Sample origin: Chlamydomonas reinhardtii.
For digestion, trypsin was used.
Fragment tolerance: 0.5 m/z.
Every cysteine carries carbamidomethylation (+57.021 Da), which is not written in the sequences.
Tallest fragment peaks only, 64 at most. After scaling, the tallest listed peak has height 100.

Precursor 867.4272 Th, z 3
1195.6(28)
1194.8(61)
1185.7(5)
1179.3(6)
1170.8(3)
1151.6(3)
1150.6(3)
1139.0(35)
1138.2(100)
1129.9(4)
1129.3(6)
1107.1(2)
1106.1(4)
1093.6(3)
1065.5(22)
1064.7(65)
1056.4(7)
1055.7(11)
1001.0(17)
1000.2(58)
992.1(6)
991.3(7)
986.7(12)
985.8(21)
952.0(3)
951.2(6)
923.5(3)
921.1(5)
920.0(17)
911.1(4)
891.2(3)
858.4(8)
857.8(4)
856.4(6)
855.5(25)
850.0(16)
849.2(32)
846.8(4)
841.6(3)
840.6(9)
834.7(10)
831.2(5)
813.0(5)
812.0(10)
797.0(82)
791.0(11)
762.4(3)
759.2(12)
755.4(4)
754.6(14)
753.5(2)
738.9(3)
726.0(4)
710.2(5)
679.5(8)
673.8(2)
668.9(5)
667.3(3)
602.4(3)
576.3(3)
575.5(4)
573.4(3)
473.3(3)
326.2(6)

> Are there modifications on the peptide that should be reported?
None.

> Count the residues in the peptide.
23 residues in total.

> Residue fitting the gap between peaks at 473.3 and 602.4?
The peaks are 129.1 apart, matching glutamate (E) with residue mass 129.0.

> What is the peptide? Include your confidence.
#1 VLLFECESDGNSVNINHVSLEPK, probability 0.99

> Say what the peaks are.
326.2 b3, 473.3 b4, 573.4 y5, 602.4 b5, 668.9 y12 2+, 754.6 y14 2+, 759.2 y20 3+, 762.4 b6, 791.0 y21-H2O 3+ or y21-NH3 3+, 797.0 y21 3+, 812.0 y15 2+, 834.7 y22 3+, 855.5 y16 2+, 920.0 y17 2+, 923.5 y8, 1000.2 y18 2+, 1055.7 y19-H2O 2+, 1064.7 y19 2+, 1093.6 b9, 1138.2 y20 2+, 1194.8 y21 2+

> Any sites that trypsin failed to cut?
None.

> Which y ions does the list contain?
y5, y8, y12, y14, y15, y16, y17, y18, y19, y20, y21 and y22.